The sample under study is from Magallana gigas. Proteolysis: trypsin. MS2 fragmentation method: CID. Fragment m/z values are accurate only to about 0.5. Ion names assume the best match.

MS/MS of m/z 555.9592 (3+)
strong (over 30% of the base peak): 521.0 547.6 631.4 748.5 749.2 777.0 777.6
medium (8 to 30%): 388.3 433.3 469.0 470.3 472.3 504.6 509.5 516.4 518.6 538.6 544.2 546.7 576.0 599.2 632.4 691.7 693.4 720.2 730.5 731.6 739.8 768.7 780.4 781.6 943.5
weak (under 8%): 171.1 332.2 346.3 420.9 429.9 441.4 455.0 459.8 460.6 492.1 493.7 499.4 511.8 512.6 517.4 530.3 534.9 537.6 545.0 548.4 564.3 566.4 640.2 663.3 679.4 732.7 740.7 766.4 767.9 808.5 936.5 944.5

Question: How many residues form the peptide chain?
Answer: 18 amino acid residues.

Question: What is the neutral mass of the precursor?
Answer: It comes to 1664.856 Da, via (m/z − 1.00728) × 3.

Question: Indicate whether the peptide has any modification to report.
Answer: Nope.

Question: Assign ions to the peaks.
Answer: y4 388.3, y5 +Q 516.4, y6 +D 631.4, y7 +V 730.5, y8 2+ +Q 429.9, y12 2+ 599.2, y14 2+ +GK 691.7, y15 2+ +G 720.2, y16 2+ +G 748.5, y17 2+ +G 777.0, b2 +LG 171.1, b6 470.3, b10 808.5, b11 +Q 936.5, b11 2+ 469.0, b13 2+ +VD 576.0, b11-H2O 2+ 459.8, b12-H2O 2+ 509.5, b12 2+ or y17 3+ 518.6, y5 13C 517.4, y6 13C 632.4, y7 13C 731.6

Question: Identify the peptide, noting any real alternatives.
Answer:
1. LGGGGKPPGSQVDQGGVR	99%

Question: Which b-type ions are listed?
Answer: b2, b6, b10, b11 and b13.

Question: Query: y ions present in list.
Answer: y4, y5, y6, y7, y8, y12, y14, y15, y16 and y17.

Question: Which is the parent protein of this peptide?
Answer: Golgi membrane protein 1 (A0A8W8HMS8), residues 284 to 301.

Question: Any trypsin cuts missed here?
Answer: No missed cleavages.